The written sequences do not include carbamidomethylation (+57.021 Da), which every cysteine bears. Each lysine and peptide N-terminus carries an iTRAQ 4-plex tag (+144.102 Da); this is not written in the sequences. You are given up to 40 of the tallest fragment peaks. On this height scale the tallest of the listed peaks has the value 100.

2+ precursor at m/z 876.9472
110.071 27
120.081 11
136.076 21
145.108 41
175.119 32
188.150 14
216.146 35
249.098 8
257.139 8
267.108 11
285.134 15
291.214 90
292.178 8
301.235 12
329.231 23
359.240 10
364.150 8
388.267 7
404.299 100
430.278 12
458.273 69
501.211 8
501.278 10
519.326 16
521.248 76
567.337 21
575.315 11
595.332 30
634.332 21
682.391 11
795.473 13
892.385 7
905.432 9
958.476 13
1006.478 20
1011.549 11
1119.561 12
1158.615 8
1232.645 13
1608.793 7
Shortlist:
1. FNDLITNSESEIAR (confidence 0.99)
Modifications: only the fixed ones; Theoretical neutral mass: 1751.8812 Da; Error: -0.8 ppm; Matched intensity: 30%; Bonds covered: 8 of 13; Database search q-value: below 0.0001; Neutral mass: 1751.880 Da; Stretches of unproven order: N2-D3, N7-E9, S10-E11, I12-A13
Peaks accounted for: y1+ 175.119; y3+ 359.240; y5+ 575.315; y8+ 905.432; y9+ 1006.478; y10+ 1119.561; y11+ 1232.645; b1+ 292.178; b3+ 521.248; b4+ 634.332; Imm-F 120.081; whole tag 145.108

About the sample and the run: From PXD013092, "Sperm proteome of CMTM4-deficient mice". The analysed material came from Mus musculus. Recorded for this sample: material: sperm; itraq mix: Cmtm4 knockout and wild type. Proteolysis was carried out with trypsin. MS/MS acquired on Q Exactive.